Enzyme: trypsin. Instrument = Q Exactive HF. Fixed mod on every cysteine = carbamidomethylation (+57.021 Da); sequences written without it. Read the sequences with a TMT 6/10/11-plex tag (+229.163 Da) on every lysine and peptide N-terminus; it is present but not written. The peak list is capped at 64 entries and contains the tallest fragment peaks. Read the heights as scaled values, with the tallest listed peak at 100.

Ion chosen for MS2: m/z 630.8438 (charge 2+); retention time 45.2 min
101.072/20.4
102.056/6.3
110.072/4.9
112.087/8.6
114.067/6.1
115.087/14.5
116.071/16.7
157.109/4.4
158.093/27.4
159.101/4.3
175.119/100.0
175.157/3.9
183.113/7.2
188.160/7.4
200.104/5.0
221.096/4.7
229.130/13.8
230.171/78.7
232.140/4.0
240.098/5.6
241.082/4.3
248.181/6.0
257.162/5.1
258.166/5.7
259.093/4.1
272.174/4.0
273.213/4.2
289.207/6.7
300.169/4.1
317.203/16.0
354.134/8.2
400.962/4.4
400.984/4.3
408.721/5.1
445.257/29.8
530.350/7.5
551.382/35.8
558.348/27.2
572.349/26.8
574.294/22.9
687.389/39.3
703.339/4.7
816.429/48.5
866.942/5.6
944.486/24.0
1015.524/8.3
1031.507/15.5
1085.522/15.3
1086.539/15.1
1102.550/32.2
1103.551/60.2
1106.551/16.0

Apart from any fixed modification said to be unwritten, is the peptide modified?
Negative.

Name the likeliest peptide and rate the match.
SQLEEQAAR
Reliability: secure

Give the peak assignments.
| m/z | ion |
|---|---|
| 175.119 | y1 +R |
| 574.294 | y5 |
| 703.339 | y6 +E |
| 408.721 | y7^2 +L |
| 317.203 | b1 +S |
| 445.257 | b2 +Q |
| 558.348 | b3 +L |
| 687.389 | b4 +E |
| 816.429 | b5 +E |
| 944.486 | b6 +Q |
| 1015.524 | b7 +A |
| 157.109 | y1-18 |
| 158.093 | y1-17 |
| 229.130 | y2-17 |
| 300.169 | y3-17 |
| 289.207 | a1 |
| 530.350 | a3 |
| 200.104 | internal QA |
| 241.082 | internal EE-18 |
| 259.093 | internal EE |
| 101.072 | Q immonium |
| 102.056 | E immonium |
| 112.087 | R-17 immonium |
| 230.171 | whole tag |